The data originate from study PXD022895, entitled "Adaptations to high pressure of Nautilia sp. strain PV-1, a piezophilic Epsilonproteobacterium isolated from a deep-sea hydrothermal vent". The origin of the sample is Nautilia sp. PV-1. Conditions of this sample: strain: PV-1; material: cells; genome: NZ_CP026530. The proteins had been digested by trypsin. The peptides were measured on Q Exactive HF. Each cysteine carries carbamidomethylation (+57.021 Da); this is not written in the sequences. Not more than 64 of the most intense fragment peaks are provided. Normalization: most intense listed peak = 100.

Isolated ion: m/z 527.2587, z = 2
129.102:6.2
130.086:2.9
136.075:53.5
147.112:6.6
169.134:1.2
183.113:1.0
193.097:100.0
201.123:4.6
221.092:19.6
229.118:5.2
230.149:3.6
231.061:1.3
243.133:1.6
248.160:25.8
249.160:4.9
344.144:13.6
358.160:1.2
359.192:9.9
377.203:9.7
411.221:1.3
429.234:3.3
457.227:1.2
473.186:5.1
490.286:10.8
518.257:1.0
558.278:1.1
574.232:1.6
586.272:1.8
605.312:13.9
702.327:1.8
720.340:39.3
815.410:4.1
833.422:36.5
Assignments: nothing assigned
Leading candidate: none found